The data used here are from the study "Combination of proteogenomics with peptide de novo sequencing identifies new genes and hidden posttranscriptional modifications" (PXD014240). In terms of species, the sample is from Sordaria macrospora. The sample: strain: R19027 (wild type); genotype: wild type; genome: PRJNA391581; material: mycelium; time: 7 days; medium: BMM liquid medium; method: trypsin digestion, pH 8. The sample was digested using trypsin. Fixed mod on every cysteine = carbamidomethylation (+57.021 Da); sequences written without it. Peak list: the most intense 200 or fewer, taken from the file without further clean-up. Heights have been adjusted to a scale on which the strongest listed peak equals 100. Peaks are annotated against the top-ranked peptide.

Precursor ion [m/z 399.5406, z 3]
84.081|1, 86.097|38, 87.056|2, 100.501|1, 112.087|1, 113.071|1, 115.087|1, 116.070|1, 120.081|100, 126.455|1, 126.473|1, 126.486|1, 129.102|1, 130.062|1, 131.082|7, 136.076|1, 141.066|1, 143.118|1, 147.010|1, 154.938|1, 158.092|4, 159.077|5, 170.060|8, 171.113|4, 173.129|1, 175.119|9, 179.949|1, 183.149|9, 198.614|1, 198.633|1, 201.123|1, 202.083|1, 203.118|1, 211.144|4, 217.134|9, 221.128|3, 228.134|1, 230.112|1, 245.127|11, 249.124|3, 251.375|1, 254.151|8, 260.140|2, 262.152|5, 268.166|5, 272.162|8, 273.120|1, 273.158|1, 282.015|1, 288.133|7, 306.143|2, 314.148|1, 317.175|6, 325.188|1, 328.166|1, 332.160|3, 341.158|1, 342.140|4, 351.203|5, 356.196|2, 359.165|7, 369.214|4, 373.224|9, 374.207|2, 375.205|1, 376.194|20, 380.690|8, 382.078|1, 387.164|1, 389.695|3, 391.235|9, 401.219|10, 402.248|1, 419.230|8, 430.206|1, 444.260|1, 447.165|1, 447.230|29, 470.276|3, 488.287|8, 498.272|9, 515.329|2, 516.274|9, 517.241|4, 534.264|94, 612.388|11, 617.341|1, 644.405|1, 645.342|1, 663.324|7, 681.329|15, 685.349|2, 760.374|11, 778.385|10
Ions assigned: y1 = 175.119 | y2 = 262.152 | y3 = 376.194 | y4 = 447.230 | y5 = 534.264 | y6 = 681.329 | y7 = 778.385 | y7 2+ = 389.695 | b2 = 171.113 | b3 = 272.162 | b4 = 419.230 | y1-NH3 = 158.092 | y2-NH3 = 245.127 | y3-NH3 = 359.165 | y4-NH3 = 430.206 | y5-NH3 = 517.241 | y6-H2O = 663.324 | y6-H2O 2+ = 332.160 | y7-H2O = 760.374 | y7-H2O 2+ = 380.690 | b3-H2O = 254.151 | b4-H2O = 401.219 | b5-H2O = 498.272 | b6-H2O = 645.342 | a2 = 143.118 | a4 = 391.235 | int. GT-CO = 131.082 | int. GT-H2O = 141.066 | int. GT = 159.077 | int. NS = 202.083 | int. TF-CO = 221.128 | int. TF = 249.124 | int. SAN = 273.120 | int. GTF-H2O = 288.133 | int. GTF = 306.143 | Imm-L/I = 86.097 | Imm-N = 87.056 | Imm-R-NH3 = 112.087 | Imm-F = 120.081
Top candidate: IGTFPFSANSR (confidence 99%)
PTMs: none | Molecular formula: C54H81N15O16 | Backbone bonds with an ion: 9 of 10 | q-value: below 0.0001 | From protein: Dihydrolipoyl dehydrogenase (SMACR_08297, A0A8S8ZJB7)